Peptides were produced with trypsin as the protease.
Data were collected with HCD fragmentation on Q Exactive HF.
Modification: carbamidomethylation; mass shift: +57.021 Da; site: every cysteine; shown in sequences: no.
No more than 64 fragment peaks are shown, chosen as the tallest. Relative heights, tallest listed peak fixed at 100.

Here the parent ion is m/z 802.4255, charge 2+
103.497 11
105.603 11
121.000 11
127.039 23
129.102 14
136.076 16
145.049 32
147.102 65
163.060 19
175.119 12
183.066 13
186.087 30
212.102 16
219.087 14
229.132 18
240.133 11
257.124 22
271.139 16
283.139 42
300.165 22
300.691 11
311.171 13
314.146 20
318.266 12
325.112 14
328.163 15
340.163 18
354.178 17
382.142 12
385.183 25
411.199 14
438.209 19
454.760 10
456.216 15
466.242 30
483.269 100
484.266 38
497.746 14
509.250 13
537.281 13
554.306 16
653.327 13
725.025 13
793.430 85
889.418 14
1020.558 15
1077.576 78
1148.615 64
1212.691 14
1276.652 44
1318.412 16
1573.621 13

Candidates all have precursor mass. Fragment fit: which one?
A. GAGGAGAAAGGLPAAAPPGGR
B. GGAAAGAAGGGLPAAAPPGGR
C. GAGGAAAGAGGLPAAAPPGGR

The answer is GGAAAGAAGGGLPAAAPPGGR, option B. For the b and y ions, the match counts are 7 for A, 12 for B and 10 for C.

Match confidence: 90%
What each peak is: 175.119 = y1 | 483.269 = y5 | 554.306 = y6 | 793.430 = y9 | 1020.558 = y12 | 1077.576 = y13 | 1148.615 = y14 | 186.087 = b3 | 257.124 = b4 | 328.163 = b5 | 385.183 = b6 | 456.216 = b7 | 466.242 = y5-NH3 | 537.281 = y6-NH3 | 438.209 = b7-H2O | 509.250 = b8-H2O | 229.132 = a4 | 300.165 = a5 | 212.102 = internal PGG | 240.133 = internal PAA | 271.139 = internal GAAA | 311.171 = internal PAAA